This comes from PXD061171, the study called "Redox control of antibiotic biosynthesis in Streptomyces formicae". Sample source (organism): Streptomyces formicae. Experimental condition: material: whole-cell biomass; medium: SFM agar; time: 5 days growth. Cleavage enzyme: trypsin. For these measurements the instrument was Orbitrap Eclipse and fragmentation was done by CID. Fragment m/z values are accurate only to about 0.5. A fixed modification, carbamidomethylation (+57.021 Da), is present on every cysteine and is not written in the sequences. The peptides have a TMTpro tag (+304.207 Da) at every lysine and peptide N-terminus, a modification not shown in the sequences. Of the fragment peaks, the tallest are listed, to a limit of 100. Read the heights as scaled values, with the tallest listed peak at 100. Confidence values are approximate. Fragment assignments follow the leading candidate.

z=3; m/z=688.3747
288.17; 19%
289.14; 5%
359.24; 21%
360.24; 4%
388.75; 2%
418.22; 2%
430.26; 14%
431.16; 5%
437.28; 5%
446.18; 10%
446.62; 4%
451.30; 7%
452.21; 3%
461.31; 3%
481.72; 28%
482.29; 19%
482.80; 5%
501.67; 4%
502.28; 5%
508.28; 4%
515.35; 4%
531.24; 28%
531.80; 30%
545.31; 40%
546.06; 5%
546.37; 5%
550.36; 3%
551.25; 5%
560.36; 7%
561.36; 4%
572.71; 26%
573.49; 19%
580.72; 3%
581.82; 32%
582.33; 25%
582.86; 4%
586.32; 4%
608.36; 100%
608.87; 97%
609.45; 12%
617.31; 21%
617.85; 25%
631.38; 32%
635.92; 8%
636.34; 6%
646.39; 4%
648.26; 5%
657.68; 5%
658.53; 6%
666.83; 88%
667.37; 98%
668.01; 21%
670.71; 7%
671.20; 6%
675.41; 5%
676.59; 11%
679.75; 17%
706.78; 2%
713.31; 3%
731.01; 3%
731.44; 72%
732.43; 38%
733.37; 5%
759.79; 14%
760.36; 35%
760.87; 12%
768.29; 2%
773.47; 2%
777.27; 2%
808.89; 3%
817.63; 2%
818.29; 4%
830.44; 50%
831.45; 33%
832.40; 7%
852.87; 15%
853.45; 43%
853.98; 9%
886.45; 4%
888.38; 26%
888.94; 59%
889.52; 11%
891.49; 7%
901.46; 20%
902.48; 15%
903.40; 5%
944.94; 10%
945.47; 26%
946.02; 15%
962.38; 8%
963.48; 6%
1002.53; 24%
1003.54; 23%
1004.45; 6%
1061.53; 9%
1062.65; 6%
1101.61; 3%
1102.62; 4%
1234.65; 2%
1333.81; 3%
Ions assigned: 288.17 = y2 | 359.24 = y3 | 360.24 = y3+i | 430.26 = y4 | 431.16 = y4+i | 451.30 = y8^2 | 461.31 = b2 | 531.24 = b8^2 | 545.31 = y5 | 560.36 = b3 | 581.82 = b9^2 | 608.36 = b10-H2O^2 | 617.31 = b10^2 | 666.83 = b11^2 | 675.41 = b4 | 731.44 = y6 | 732.43 = y6+i | 760.36 = b12^2 | 830.44 = y7 | 831.45 = y7+i | 852.87 = b14^2 | 888.94 = b15^2 | 891.49 = b6 | 901.46 = y8 | 902.48 = y8+i | 944.94 = b16^2 | 962.38 = b7 | 963.48 = b7+i | 1002.53 = y9 | 1061.53 = b8 | 1062.65 = b8+i | 1101.61 = y10
Match: GVVDTDAVTAVWDAALR
Chance of being right: 0.99
Mods: only the fixed ones | Monoisotopic mass: 2062.1020 Da | Mass error: +0.2 ppm | Matched intensity: 49% | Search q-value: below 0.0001 | Protein match: Phosphotransferase (KY5_2476, A0A291Q7U2) | Species: Streptomyces formicae | Order taken from the database: G1-V2, T5-D6